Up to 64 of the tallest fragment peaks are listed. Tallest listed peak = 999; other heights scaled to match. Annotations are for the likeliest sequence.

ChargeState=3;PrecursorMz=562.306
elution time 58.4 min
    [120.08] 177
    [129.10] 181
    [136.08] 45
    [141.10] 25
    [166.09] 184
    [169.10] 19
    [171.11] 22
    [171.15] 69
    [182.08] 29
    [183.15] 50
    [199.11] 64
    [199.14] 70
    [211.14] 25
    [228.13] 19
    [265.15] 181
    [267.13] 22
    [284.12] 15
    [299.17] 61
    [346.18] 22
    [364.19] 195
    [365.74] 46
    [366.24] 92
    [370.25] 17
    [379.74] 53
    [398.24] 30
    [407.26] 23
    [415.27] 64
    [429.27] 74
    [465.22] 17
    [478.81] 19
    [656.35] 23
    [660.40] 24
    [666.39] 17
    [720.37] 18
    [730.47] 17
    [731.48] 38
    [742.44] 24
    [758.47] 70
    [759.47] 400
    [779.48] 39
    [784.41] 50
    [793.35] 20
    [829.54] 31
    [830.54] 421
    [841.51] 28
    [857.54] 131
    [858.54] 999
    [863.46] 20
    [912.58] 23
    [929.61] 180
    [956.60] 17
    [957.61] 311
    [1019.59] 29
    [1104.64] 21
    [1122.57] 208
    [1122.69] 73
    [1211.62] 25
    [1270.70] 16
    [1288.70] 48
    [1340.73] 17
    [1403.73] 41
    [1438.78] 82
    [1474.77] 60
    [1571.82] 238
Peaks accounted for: 793.35 y8, 1288.70 y12, 1403.73 y13 +D, 1474.77 y14 +A, 1571.82 y15 +P, 211.14 b2 +IP, 666.39 b6, 779.48 b7 +I, 1270.70 y12-H2O, 183.15 a2
Sequence: IPADLRIISANGCKVD [fairly confident]
Mods: none | Chemical formula: C72H125N21O23S | Share of listed intensity explained: 10% | Taxon: Homo sapiens

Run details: Organisms in this study: Homo sapiens and Human immunodeficiency virus 1. Conditions of this sample: strain: CD4.221-C*12:02; material: B lymphoblastoid cells; treatment: HIV-1 NL4-3 PolV472A infection; genotype: virus Pol V472A mutant; time: 3 days post infection; extract: HLA class I peptides (W6/32 immunoprecipitation); fraction: even fraction pool. Digestion enzyme: none used. Tandem mass spectra were obtained on Q Exactive HF.